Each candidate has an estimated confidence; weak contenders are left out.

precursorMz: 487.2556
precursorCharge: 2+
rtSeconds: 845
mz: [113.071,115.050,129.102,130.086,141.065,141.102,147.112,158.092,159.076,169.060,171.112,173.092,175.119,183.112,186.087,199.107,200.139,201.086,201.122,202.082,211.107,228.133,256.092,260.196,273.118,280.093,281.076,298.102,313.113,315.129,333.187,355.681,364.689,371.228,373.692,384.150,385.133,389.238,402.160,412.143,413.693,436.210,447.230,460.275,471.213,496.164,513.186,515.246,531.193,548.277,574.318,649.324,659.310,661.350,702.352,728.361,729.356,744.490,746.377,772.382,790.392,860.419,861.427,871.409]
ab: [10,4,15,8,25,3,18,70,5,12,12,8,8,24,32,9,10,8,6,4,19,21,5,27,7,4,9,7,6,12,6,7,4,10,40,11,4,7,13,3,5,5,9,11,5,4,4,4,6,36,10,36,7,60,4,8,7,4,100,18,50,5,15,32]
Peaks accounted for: [(175.12, "y1 +R"), (333.19, "y3 +GT"), (447.23, "y4 +N"), (548.28, "y5 +T"), (649.32, "y6 +T"), (746.38, "y7 +P"), (373.69, "y7++"), (860.42, "y8 +N"), (228.13, "b2 +LN"), (158.09, "y1-NH3"), (728.36, "y7-H2O"), (729.36, "y7-NH3"), (364.69, "y7-H2O++"), (211.11, "b2-NH3"), (200.14, "a2"), (273.12, "internal-TNG")]
Suggested sequence: LNPTTNGTR
Confidence: almost certain, 99%
Mods: none
Monoisotopic mass: 972.4989 Da
Precursor error: -2.3 ppm
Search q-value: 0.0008

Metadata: The digest was prepared with trypsin. Note that the data were acquired on Orbitrap Exploris 480 with HCD fragmentation.